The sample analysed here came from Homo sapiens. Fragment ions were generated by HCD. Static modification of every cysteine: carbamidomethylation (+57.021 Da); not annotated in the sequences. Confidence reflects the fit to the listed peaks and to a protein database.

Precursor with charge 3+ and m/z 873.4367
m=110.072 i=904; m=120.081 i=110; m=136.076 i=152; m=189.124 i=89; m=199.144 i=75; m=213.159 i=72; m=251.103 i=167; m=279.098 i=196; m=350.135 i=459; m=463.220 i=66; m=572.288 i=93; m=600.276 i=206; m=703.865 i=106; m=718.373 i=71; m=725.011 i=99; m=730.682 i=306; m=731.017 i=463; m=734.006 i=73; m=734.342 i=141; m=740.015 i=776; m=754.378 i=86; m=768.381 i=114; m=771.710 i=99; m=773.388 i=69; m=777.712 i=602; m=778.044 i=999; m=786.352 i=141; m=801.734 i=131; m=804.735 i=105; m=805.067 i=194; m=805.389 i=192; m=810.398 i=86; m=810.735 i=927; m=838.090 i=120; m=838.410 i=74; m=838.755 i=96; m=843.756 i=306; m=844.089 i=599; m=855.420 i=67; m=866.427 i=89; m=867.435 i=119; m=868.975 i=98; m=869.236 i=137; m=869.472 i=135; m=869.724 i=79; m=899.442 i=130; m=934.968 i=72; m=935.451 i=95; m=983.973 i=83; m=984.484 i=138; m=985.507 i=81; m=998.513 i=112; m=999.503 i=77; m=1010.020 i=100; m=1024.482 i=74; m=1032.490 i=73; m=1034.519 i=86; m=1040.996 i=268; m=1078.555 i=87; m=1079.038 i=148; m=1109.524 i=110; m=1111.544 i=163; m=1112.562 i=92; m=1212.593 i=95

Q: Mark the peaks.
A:
110.07	imm(H)
136.08	imm(Y)
189.12	y2
251.10	a2
279.10	b2
350.14	b3
463.22	b4
572.29	a5
600.28	b5
703.87	b12++
754.38	b13++
786.35	b6
855.42	b15++
867.44	precursor-H2O+++
899.44	b7
983.97	b17++
984.48	b17++ 13C
998.51	b8
1010.02	y18++
1032.49	b18-NH3++
1041.00	b18++
1078.56	y19++
1109.52	b19++
1111.54	y10
1212.59	y11

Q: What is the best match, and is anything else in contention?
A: DYALHWLVLGTHTSDEQNHLVVA, confident

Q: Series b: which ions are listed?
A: b2, b3, b4, b5, b6, b7, b8, b12, b13, b15, b17, b18 and b19.

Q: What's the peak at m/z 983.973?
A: You are looking at b17++ at m/z 983.973, which corresponds to the first 17 residues (DYALHWLVLGTHTSDEQ), charge 2+.

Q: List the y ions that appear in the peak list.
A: y2, y10, y11, y18 and y19.

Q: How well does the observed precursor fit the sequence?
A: Using the theoretical m/z of 873.4381, one obtains an error of -1.6 ppm.